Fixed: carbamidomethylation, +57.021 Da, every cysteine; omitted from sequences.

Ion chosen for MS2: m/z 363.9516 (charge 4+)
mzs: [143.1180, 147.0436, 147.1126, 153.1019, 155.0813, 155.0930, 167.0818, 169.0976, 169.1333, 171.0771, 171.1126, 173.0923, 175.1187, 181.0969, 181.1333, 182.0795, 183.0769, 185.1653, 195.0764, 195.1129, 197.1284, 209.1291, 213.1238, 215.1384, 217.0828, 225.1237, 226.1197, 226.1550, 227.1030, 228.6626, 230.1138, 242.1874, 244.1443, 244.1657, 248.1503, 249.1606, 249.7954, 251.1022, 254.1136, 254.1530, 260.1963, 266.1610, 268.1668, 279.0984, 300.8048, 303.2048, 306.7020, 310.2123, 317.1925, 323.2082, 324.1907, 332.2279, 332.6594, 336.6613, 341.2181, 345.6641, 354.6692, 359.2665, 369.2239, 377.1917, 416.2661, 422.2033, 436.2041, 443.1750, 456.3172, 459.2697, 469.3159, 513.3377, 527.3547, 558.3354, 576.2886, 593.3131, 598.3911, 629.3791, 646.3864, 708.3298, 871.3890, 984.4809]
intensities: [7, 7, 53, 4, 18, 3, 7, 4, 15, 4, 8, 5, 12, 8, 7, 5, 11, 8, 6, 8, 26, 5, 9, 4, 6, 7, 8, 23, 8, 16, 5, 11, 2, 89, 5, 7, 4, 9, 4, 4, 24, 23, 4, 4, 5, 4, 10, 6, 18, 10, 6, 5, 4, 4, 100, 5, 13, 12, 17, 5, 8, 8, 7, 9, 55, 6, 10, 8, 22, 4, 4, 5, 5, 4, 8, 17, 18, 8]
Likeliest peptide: HKPETDYLKPPK (prob. 0.99)
Backbone bonds with an ion: 7 of 11 | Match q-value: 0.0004 | Protein's organism: Rattus norvegicus | Precursor neutral mass: 1451.777 Da | Peptide ends: one end was not made by the enzyme | Residues the ladder does not order: H1-K2, P3-D6
Fragment annotation: 147.1126 -> y1, 244.1657 -> y2, 341.2181 -> y3, 171.1126 -> y3++, 469.3159 -> y4, 249.1606 -> y6+++, 266.1610 -> b2, 708.3298 -> b6, 354.6692 -> b6++, 871.3890 -> b7, 436.2041 -> b7++, 984.4809 -> b8, 226.1550 -> y2-H2O, 323.2082 -> y3-H2O, 324.1907 -> y3-NH3, 248.1503 -> b2-H2O, 345.6641 -> b6-H2O++, 195.1129 -> internal PP, 217.0828 -> internal TD, 227.1030 -> internal PE, 242.1874 -> internal LK, 251.1022 -> internal DY-CO, 279.0984 -> internal DY, 443.1750 -> internal PETD

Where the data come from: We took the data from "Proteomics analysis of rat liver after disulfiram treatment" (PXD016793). Sample species: Rattus norvegicus. Sample details: strain: Sprague-Dawley; material: liver; treatment: none (standard diet alone); dose: 0 mg/kg body weight; medium: standard diet; time: 12 weeks. The enzyme used for digestion was trypsin. Instrument used: Q Exactive. Fragmentation used: HCD.